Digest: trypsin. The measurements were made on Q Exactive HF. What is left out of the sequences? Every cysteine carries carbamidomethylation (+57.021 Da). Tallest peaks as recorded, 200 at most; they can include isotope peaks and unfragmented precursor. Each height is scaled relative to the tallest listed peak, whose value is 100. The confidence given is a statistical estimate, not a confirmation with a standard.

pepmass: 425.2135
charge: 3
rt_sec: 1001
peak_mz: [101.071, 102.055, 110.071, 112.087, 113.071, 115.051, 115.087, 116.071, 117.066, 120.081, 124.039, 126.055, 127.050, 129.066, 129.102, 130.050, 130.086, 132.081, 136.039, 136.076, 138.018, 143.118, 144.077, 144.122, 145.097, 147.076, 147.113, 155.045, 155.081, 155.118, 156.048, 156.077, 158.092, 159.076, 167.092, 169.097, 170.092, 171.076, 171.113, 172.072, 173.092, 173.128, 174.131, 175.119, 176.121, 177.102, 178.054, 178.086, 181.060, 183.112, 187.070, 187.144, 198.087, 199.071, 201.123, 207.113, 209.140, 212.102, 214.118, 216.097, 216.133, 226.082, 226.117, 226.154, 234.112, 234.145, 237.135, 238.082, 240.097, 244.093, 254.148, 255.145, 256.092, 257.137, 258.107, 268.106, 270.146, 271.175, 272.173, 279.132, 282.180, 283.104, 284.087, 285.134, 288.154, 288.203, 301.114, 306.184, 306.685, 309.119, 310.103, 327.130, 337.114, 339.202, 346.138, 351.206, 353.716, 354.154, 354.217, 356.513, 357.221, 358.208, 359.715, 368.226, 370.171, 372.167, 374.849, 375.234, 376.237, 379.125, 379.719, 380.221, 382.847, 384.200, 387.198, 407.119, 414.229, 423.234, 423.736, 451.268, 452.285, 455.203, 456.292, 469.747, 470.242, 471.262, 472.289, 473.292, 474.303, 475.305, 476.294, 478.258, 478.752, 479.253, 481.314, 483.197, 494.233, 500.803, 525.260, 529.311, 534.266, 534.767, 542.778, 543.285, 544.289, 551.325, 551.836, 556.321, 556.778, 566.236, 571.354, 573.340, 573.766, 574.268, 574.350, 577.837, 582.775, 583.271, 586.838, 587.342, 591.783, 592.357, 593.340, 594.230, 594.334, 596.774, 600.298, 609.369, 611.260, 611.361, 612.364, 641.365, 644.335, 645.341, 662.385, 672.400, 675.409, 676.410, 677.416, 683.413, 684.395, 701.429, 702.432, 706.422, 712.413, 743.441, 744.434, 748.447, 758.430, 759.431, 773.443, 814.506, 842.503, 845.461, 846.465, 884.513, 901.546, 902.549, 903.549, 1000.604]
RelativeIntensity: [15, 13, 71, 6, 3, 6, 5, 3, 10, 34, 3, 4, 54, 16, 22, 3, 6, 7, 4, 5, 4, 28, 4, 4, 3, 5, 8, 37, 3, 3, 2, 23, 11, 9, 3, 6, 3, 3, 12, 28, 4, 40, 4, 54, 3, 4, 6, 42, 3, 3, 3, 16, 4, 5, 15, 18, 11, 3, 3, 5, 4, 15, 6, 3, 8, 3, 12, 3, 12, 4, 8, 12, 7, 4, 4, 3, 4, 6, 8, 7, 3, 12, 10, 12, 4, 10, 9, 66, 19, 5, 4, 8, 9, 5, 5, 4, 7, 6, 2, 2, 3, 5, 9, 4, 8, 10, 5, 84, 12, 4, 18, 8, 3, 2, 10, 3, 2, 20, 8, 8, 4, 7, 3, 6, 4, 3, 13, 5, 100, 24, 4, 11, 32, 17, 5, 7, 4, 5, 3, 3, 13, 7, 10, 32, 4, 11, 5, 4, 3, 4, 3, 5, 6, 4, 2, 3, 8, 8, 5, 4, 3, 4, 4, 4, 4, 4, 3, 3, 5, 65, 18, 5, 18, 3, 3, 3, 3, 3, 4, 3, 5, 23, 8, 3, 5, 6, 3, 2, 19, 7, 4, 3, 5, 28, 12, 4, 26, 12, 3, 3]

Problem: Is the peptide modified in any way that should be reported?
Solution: The answer is no.

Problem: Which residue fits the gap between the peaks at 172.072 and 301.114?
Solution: Spacing 129.042 -> glutamate (E), residue mass 129.043.

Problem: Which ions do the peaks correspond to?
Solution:
- y4, 474.303
- y3, 375.234
- immonium H, 110.071
- y5++, 306.184
- y5, 611.361
- y1, 175.119
- int. SL-CO, 173.128
- b2-NH3, 155.045
- immonium F, 120.081
- y8-NH3++, 478.752
- y7, 845.461
- b2, 172.072
- y4 M+1, 475.305
- y7++, 423.234
- y5++ M+1, 306.685
- y6, 758.430
- y5 M+1, 612.364
- y6++, 379.719
- y8-NH3++ M+1, 479.253
- int. NE-H2O, 226.082
- int. SL, 201.123
- immonium Q, 101.071
- immonium E, 102.055
- y3 M+1, 376.237
- int. EQ-H2O, 240.097
- b3-H2O, 283.104
- int. FH, 285.134
- y7 M+1, 846.465
- int. HV, 237.135
- y8-H2O++, 478.258
- int. HV-CO, 209.140
- y1-NH3, 158.092
- y2, 288.203
- int. SFH, 372.167
- b3-NH3, 284.087
- y9-H2O++, 542.778
- b3, 301.114
- y7++ M+1, 423.736
- y6++ M+1, 380.221
- y6 M+1, 759.431
- y2-NH3, 271.175
- int. SFH-H2O, 354.154
- immonium R-NH3, 112.087
- y3-NH3, 358.208
- int. QS, 216.097
- a2, 144.077
- y5-NH3, 594.334
- int. FH-CO, 257.137
- int. QS-H2O, 198.087
- int. EQ, 258.107
- int. NE, 244.093
- int. SL-CO M+1, 174.131
- y3-H2O, 357.221
- y4-H2O, 456.292
- int. SL-H2O, 183.112
- y10-NH3++, 600.298
- y1 M+1, 176.121
- y7-H2O++, 414.229
- int. FHV, 384.200
- b2-NH3 M+1, 156.048

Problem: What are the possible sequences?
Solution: GNEQSFHVSLR
Estimated confidence: 0.99

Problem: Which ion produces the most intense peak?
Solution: At m/z 474.303: y4, corresponding to the last 4 residues (VSLR), charge 1+.